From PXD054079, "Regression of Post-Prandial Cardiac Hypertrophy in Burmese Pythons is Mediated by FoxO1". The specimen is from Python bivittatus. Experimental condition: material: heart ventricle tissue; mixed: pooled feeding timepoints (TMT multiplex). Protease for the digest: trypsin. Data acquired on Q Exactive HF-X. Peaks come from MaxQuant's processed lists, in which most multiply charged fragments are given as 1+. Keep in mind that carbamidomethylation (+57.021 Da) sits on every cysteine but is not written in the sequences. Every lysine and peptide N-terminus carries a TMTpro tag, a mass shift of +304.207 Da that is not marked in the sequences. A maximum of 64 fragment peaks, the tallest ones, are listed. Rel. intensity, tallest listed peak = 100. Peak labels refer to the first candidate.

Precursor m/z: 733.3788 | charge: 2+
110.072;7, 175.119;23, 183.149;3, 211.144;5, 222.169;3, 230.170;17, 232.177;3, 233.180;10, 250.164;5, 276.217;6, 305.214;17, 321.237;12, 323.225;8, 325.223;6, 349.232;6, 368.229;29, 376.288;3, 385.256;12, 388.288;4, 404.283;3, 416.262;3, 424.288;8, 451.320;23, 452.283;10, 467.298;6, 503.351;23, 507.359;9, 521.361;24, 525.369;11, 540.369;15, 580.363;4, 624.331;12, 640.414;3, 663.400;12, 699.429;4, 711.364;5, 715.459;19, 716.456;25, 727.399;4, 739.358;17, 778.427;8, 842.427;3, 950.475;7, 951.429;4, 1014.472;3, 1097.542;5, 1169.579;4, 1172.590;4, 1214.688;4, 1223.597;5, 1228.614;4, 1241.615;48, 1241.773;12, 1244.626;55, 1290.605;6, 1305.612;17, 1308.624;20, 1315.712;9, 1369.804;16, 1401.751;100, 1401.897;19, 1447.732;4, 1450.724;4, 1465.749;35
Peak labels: 1465.749 [precursor], 451.320 [y1], 739.358 [b4], 305.214 [cleaved tag], 663.400 [y3-CH4SO], 624.331 [b3], 452.283 [b1], 424.288 [a1], 778.427 [y4-CH4SO], 950.475 [y6-CH4SO], 711.364 [a4], 727.399 [y3], 951.429 [b6-CH4SO], 580.363 [y2], 1014.472 [y6], 842.427 [y4]
Proposed sequence: FGN[Deamidated]DM[Oxidation]EK 0.90
Elemental formula: C51[13C]14H102N10[15N]4O21S | Share of listed intensity explained: 21% | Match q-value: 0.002 | Protein: Myomesin-3 (MYOM3, A0A9F2N3M7) | Position in protein: 84-90 | Taxon: Python bivittatus | Neutral mass: 1464.743 Da | Order taken from the database: G2-N3